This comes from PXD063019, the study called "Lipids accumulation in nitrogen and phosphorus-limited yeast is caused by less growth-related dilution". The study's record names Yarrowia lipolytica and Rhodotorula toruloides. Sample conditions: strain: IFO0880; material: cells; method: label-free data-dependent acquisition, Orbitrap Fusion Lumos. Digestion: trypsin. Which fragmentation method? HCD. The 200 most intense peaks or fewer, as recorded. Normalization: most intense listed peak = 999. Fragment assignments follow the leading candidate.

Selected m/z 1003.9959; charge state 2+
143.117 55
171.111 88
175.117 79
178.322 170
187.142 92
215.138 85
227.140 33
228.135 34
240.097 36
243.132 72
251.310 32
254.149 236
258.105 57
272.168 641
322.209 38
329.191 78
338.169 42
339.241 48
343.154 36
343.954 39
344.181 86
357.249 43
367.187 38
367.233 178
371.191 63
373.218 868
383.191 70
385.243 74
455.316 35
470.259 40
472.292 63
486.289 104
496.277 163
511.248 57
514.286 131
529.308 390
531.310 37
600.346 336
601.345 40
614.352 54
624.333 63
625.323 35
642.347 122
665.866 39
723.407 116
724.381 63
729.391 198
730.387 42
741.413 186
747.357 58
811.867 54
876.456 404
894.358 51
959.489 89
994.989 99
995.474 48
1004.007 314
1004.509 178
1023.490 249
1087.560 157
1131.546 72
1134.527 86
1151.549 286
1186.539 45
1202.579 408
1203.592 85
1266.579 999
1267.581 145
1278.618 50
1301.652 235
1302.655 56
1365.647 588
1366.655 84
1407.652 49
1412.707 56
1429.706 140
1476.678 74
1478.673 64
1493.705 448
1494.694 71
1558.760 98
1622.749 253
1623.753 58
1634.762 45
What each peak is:
y1 +R	175.117
y2 +P	272.168
y3 +T	373.218
y4 +V	472.292
y5 +G	529.308
y6 +A	600.346
y7 +E	729.391
y8 +F	876.456
y9 +M[+15.9949]	1023.490
y10 +Q	1151.549
y11 +D	1266.579
y12 +V	1365.647
y13 +Q	1493.705
y13^2+	747.357
y14 +E	1622.749
y14^2+	811.867
b2 +GL	171.111
b4 +TL	385.243
b5 +E	514.286
b6 +Q	642.347
b7 +V	741.413
b10 +DQM[+15.9949]	1131.546
b11 +F	1278.618
b12 +E	1407.652
b13 +A	1478.673
b15 +GV	1634.762
y9-CH4SO	959.489
y10-NH3	1134.527
y11-CH4SO	1202.579
y12-CH4SO	1301.652
y13-CH4SO	1429.706
y13-NH3	1476.678
b3-H2O	254.149
b4-H2O	367.233
b5-H2O	496.277
b6-H2O	624.333
b6-NH3	625.323
b7-H2O	723.407
b7-NH3	724.381
a2	143.117
a4	357.249
a5	486.289
a6	614.352
precursor-H2O^2+	994.989
precursor-NH3^2+	995.474
internal LT-CO	187.142
internal LT	215.138
internal QV	228.135
internal LE	243.132
internal TLE	344.181
internal LEQ	371.191
internal LEQV	470.259
y6 M+1	601.345
y7 M+1	730.387
y11-CH4SO M+1	1203.592
y11 M+1	1267.581
y12-CH4SO M+1	1302.655
y12 M+1	1366.655
y14 M+1	1623.753
Leading candidate: GLTLEQVDQM[+15.9949]FEAGVTPR (99%)
PTMs: oxidation on M10
Elemental formula: C86H139N23O30S
Calculated monoisotopic mass: 2005.9779 Da
Precursor mass error: -0.3 ppm
Bonds covered: 15 of 17
Precursor neutral mass: 2005.977 Da
Order taken from the database: G1-L2, T3-L4